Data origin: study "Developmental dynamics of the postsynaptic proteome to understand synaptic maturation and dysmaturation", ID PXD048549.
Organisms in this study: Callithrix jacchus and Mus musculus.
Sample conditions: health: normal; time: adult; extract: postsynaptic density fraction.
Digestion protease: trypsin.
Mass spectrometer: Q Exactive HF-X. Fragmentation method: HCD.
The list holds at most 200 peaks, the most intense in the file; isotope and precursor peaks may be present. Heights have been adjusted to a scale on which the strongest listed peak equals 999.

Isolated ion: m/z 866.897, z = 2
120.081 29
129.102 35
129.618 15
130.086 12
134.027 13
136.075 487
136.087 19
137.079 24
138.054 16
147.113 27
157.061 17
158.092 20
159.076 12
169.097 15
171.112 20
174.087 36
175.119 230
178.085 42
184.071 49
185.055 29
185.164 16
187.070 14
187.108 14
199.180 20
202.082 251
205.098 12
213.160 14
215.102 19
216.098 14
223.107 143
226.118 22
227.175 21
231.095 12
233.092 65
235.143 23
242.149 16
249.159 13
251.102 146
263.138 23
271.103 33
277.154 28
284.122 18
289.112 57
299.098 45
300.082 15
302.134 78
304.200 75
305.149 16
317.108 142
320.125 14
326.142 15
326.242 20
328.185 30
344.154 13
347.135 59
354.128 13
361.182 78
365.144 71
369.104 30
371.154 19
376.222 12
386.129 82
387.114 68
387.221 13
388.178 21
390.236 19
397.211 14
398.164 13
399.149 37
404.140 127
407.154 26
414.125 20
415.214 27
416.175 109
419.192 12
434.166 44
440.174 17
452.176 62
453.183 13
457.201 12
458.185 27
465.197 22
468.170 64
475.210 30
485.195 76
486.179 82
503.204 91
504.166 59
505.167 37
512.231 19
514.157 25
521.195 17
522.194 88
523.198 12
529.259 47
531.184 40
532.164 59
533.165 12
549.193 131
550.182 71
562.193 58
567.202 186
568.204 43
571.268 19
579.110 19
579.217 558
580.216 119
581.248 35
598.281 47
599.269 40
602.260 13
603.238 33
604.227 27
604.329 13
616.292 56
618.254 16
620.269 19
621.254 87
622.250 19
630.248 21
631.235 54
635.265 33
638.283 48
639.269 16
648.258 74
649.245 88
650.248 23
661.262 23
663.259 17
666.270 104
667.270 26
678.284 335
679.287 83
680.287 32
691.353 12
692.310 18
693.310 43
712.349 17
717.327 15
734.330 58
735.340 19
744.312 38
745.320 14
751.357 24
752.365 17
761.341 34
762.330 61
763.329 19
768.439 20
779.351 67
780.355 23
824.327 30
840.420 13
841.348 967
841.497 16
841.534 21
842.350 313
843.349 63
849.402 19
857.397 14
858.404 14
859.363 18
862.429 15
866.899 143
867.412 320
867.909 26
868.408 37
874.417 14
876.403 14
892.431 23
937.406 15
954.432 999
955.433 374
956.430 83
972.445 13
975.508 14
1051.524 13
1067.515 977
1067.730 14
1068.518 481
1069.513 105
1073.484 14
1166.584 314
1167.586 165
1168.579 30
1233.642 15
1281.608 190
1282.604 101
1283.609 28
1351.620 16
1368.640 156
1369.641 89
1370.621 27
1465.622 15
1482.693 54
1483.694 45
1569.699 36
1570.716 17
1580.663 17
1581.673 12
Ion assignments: 136.075 = Y immonium, 137.079 = Y immonium+i, 158.092 = y1-NH3, 159.076 = GE-CO internal, 174.087 = SN-CO internal, 175.119 = y1, 184.071 = SN-H2O internal, 185.164 = VI-CO internal, 187.070 = GE internal, 187.108 = DV-CO internal, 199.180 = II-CO internal, 202.082 = SN internal, 213.160 = VI internal, 215.102 = DV internal, 223.107 = a2, 227.175 = II internal, 233.092 = b2-H2O, 235.143 = YV-CO internal, 249.159 = IY-CO internal, 251.102 = b2, 263.138 = YV internal, 271.103 = SNS-H2O internal, 277.154 = IY internal, 284.122 = SDV-H2O internal, 289.112 = SNS internal, 299.098 = NSD-H2O internal, 302.134 = SDV internal, 317.108 = NSD internal, 326.242 = VII internal, 328.185 = DVI internal, 344.154 = y3-NH3, 347.135 = b3-H2O, 361.182 = y3, 365.144 = b3, 376.222 = IYV internal, 390.236 = IIY internal, 404.140 = SNSD internal, 415.214 = SDVI internal, 416.175 = NSDV internal, 434.166 = b4-H2O, 452.176 = b4, 453.183 = b4+i, 522.194 = y4, 523.198 = y4+i, 549.193 = b5-H2O, 562.193 = y5-NH3, 567.202 = b5, 568.204 = b5+i, 579.217 = y5, 580.216 = y5+i, 648.258 = b6-H2O, 649.245 = b6-NH3, 650.248 = b6-NH3+i, 661.262 = y6-NH3, 666.270 = b6, 667.270 = b6+i, 678.284 = y6, 679.287 = y6+i, 680.287 = y6+2i, 751.357 = a7, 752.365 = a7+i, 761.341 = b7-H2O, 762.330 = b7-NH3, 763.329 = b7-NH3+i, 779.351 = b7, 780.355 = b7+i, 824.327 = y7-NH3, 841.348 = y7, 842.350 = y7+i, 843.349 = y7+2i, 892.431 = b8, 937.406 = y8-NH3, 954.432 = y8, 955.433 = y8+i, 956.430 = y8+2i, 1067.515 = y9, 1068.518 = y9+i, 1069.513 = y9+2i, 1166.584 = y10, 1167.586 = y10+i, 1168.579 = y10+2i, 1281.608 = y11, 1282.604 = y11+i, 1283.609 = y11+2i, 1351.620 = y12-NH3, 1368.640 = y12, 1369.641 = y12+i, 1482.693 = y13, 1483.694 = y13+i
Peptide: YSNSDVIIYVGC[Carboxymethyl]GER
Reliability: very strong
Close rivals: none close
Modifications: carboxymethylation on C12
Molecular formula: C74H113N19O27S
Calculated mass: 1731.7774 Da
Bonds covered: 12 of 14
Observed mass: 1731.779 Da
Residues whose order the peaks leave open: Y1-S2, G13-E14